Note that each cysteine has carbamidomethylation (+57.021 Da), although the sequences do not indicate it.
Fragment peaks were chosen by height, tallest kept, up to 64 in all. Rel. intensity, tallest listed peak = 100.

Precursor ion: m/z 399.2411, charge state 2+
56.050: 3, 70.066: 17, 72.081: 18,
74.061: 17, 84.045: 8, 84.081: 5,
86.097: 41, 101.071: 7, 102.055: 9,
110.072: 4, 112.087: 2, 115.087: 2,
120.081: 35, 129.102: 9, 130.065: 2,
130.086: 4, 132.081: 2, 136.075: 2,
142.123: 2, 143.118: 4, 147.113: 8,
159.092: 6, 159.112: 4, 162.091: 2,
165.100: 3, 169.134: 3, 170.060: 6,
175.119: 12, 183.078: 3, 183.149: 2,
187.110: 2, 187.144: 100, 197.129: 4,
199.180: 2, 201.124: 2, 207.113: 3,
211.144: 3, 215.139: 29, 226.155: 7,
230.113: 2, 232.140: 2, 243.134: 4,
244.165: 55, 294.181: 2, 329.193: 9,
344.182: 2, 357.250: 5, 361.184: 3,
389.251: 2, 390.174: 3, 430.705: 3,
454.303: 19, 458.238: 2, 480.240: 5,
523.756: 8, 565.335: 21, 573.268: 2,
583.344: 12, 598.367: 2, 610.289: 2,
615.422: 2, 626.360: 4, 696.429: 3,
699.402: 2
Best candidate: TLEPLPK
Assignment confidence: confident, 99%
Could also be: n/a
Mass error: -2.3 ppm | Intensity explained: 68% | Bond coverage: 6 of 6 | Neutral mass: 796.468 Da | Order not shown by the fragments: none
Ion assignments:
- 70.066: Imm-P
- 74.061: a1
- 84.045: Imm-E-H2O
- 84.081: Imm-K-NH3
- 86.097: Imm-L/I
- 102.055: Imm-E
- 129.102: y1-H2O
- 130.086: y1-NH3
- 147.113: y1
- 183.149: internal PL-CO
- 187.144: a2
- 197.129: b2-H2O
- 211.144: internal PL
- 215.139: b2
- 226.155: y2-H2O
- 243.134: internal LE
- 244.165: y2
- 344.182: b3
- 357.250: y3
- 454.303: y4
- 565.335: y5-H2O
- 583.344: y5
- 696.429: y6

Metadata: The sample under study is from Methylocystis hydrogenophila. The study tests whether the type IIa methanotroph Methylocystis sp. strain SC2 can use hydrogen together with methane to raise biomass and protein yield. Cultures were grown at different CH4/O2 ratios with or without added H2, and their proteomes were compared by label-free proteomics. Experimental condition: strain: SC2; material: cells. The protease here was trypsin. Acquisition was done on Q Exactive.